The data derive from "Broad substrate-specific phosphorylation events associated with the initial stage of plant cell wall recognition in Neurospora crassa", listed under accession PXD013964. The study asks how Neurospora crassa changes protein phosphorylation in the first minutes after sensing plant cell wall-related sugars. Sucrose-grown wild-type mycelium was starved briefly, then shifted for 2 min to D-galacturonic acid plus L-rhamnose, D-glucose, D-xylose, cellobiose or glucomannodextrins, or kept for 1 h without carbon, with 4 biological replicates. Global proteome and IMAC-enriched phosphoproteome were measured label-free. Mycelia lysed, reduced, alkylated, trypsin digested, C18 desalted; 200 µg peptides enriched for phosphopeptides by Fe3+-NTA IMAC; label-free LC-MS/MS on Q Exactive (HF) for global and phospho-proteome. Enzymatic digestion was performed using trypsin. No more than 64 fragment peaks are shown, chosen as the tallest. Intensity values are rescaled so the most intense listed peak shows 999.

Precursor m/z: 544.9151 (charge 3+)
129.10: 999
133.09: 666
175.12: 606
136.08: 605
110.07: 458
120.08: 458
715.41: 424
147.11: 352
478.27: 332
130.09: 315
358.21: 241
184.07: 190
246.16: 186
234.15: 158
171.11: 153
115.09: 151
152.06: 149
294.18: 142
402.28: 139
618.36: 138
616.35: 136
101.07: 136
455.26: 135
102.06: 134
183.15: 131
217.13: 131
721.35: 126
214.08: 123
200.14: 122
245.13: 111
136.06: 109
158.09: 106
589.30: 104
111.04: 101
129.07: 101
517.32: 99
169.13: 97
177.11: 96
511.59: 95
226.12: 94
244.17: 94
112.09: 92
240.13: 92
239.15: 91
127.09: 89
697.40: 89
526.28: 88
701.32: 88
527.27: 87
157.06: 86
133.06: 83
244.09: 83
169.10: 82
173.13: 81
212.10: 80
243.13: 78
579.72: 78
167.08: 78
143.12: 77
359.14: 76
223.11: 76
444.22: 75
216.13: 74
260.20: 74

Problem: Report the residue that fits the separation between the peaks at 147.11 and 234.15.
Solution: Spacing 87.04 -> serine (S), residue mass 87.03.

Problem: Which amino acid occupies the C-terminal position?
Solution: Residue: lysine (K).

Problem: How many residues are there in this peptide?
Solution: Peptide length = 14 residues.

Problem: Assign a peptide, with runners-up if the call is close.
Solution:
1) AKS[+79.9663]PDGYIDQPFSK - 85%
2) AKSPDGY[+79.9663]IDQPFSK - 15%

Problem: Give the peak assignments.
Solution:
147.11 y1
234.15 y2
478.27 y4
721.35 y6
200.14 b2
184.07 b3²⁺
129.10 y1-H2O
130.09 y1-NH3
216.13 y2-H2O
589.30 y5-NH3
701.32 b7-H3PO4
101.07 imm Q
120.08 imm F
136.08 imm Y

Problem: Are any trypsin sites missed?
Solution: 1 in total, after K2.

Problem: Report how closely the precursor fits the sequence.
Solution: The m/z should be 544.9150 in theory, so the error is +0.1 ppm.

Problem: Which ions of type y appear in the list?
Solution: y1, y2, y4 and y6.

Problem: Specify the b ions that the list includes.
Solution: b2 and b3.